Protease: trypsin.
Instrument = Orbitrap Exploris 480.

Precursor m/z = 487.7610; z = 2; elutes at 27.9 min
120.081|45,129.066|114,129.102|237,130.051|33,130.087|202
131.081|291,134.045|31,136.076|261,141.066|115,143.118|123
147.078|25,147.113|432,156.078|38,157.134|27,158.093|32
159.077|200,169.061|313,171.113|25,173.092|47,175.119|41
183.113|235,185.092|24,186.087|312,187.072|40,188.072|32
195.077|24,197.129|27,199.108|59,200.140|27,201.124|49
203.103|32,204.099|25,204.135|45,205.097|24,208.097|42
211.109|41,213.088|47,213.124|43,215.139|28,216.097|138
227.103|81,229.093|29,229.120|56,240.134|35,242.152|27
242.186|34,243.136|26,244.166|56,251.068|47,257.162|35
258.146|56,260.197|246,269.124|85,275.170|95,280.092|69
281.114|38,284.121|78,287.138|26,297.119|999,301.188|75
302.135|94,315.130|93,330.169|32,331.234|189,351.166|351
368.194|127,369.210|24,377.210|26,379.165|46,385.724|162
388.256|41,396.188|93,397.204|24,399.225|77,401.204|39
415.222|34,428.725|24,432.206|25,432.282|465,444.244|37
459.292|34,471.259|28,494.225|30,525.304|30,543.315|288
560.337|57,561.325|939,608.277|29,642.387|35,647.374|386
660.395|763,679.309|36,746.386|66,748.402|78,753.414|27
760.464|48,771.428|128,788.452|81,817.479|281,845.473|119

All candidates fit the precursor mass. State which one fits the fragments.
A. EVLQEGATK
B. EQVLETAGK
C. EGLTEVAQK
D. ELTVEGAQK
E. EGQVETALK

E, peptide EGQVETALK.

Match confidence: near certain
Assigned peaks: y1 (147.113); y2 (260.197); y3 (331.234); y4 (432.282); y5 (561.325); y6 (660.395); y7 (788.452); y8 (845.473); b2 (187.072); b3 (315.130); y1-H2O (129.102); y1-NH3 (130.087); y2-H2O (242.186); y5-H2O (543.315); y6-H2O (642.387); y7-NH3 (771.428); y7-H2O²⁺ (385.724); b2-H2O (169.061); b3-H2O (297.119); b4-H2O (396.188); a2 (159.077); a3 (287.138); int(GQ-CO) (158.093); int(TA) (173.092); int(GQ) (186.087); int(VE-CO) (201.124); int(VE-H2O) (211.109); int(VE) (229.120); int(ETA) (302.135); int(VET) (330.169); int(VETA) (401.204); int(ETAL) (415.222)